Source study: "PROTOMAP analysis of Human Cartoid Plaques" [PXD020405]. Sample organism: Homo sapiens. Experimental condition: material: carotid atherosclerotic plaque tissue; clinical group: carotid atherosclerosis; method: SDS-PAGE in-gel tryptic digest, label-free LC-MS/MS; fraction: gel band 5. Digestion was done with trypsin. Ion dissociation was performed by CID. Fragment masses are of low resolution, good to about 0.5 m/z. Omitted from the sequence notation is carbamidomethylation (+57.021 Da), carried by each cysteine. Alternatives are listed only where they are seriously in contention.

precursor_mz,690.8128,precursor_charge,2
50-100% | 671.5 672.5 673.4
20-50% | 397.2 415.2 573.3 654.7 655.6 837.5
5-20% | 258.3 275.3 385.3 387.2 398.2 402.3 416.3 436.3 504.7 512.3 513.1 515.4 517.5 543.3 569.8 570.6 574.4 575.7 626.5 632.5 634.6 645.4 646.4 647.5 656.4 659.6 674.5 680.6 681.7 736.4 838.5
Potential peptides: {"LEDSVTYHCSR[Methyl]": "85%"}
Modified residues: methylation on R11
Formula: C57H89N17O21S
Monoisotopic mass: 1379.6140 Da
Mass error: -2.1 ppm
Matched intensity: 20%
Backbone bonds with an ion: 7 of 10
Protein: Complement factor B (CFB, P00751)
Residues: 183-193
Protein's organism: Homo sapiens
Stretches of unproven order: S4-V5, C9-R11
Assigned peaks: y2-H2O = 258.3, y3 = 436.3, y8 2+ = 512.3, y9 2+ = 569.8, y4 = 573.3, y10 2+ = 634.6, b6 = 645.4, y5 = 736.4, y6 = 837.5, y6 isotope = 838.5